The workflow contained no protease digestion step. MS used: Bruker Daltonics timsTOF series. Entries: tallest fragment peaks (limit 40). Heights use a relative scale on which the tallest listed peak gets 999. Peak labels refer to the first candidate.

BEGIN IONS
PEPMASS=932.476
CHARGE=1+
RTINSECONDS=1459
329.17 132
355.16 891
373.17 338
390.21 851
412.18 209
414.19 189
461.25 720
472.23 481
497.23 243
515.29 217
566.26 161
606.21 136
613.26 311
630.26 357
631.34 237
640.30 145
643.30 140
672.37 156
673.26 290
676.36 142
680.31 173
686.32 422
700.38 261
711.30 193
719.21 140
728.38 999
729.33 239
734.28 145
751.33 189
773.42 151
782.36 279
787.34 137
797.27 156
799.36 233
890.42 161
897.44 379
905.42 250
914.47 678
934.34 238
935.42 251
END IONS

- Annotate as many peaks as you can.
  390.21: y3 +KGW; 461.25: y4 +A; 631.34: y6 +AV; 373.17: b4; 472.23: b5 +V; 728.38: b8 +AKG; 700.38: y7-H2O; 355.16: b4-H2O; 914.47: p-H2O; 329.17: SAVA internal

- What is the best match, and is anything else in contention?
  DVSAVAKGW
Conf.: high
Other candidates: n/a

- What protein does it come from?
  GPI ethanolamine phosphate transferase 1 (PIGN, O95427), residues 108 to 116.

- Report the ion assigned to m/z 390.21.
  m/z 390.21 is labelled y3, which refers to the last 3 residues (KGW), charge 1+.